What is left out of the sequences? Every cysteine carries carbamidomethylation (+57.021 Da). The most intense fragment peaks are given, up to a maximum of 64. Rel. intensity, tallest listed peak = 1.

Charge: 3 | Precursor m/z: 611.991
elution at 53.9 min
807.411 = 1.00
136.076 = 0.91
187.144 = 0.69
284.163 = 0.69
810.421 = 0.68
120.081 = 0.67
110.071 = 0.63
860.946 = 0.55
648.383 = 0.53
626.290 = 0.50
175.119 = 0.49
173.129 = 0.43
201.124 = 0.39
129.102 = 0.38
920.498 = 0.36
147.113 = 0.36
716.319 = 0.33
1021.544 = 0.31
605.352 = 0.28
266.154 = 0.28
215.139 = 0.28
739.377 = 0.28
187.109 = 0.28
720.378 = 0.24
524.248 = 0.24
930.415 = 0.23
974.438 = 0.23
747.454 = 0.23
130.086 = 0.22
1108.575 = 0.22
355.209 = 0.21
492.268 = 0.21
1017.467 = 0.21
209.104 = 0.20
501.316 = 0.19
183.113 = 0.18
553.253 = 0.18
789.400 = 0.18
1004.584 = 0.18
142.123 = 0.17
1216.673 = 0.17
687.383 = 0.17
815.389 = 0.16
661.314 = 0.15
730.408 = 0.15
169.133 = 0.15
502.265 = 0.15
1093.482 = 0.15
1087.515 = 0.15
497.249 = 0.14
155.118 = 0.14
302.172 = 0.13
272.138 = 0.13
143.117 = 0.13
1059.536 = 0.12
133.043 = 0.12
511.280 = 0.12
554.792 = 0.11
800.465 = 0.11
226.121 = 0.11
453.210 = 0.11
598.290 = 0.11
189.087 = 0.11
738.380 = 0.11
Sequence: LTCSRPDSGLVFNVLR (prob. 99%)
Modifications: only the fixed ones
Share of listed intensity explained: 29%
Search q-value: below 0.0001
Precursor neutral mass: 1832.951 Da
Peak annotations:
807.411 = 1.00 unknown
136.076 = 0.91 unknown
187.144 = 0.69 a2
284.163 = 0.69 unknown
810.421 = 0.68 y14++
120.081 = 0.67 F immonium
110.071 = 0.63 unknown
860.946 = 0.55 y15++
648.383 = 0.53 y5
626.290 = 0.50 unknown
175.119 = 0.49 y1
173.129 = 0.43 unknown
201.124 = 0.39 unknown
129.102 = 0.38 unknown
920.498 = 0.36 unknown
147.113 = 0.36 unknown
716.319 = 0.33 unknown
1021.544 = 0.31 unknown
605.352 = 0.28 unknown
266.154 = 0.28 unknown
215.139 = 0.28 b2
739.377 = 0.28 unknown
187.109 = 0.28 unknown
720.378 = 0.24 unknown
524.248 = 0.24 unknown
930.415 = 0.23 unknown
974.438 = 0.23 b9
747.454 = 0.23 y6
130.086 = 0.22 unknown
1108.575 = 0.22 unknown
355.209 = 0.21 unknown
492.268 = 0.21 unknown
1017.467 = 0.21 unknown
209.104 = 0.20 unknown
501.316 = 0.19 y4
183.113 = 0.18 unknown
553.253 = 0.18 unknown
789.400 = 0.18 unknown
1004.584 = 0.18 y9
142.123 = 0.17 unknown
1216.673 = 0.17 y11
687.383 = 0.17 unknown
815.389 = 0.16 unknown
661.314 = 0.15 unknown
730.408 = 0.15 y13++
169.133 = 0.15 unknown
502.265 = 0.15 unknown
1093.482 = 0.15 unknown
1087.515 = 0.15 b10
497.249 = 0.14 unknown
155.118 = 0.14 unknown
302.172 = 0.13 unknown
272.138 = 0.13 unknown
143.117 = 0.13 unknown
1059.536 = 0.12 unknown
133.043 = 0.12 C(cam) immonium
511.280 = 0.12 unknown
554.792 = 0.11 unknown
800.465 = 0.11 unknown
226.121 = 0.11 unknown
453.210 = 0.11 unknown
598.290 = 0.11 unknown
189.087 = 0.11 unknown
738.380 = 0.11 unknown
Apparently also in the isolation window: RDPQELYDVYCFAR (3+), giving b2 272.138, b4 497.249, y4 553.253, b5 626.290, y5 716.319, b6 739.377, y6 815.389, y7 930.415, b8 1017.467, y8 1093.482

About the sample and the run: Taxon: Oryctolagus cuniculus. The proteins were cleaved with trypsin. MS/MS acquired on Orbitrap Exploris 240.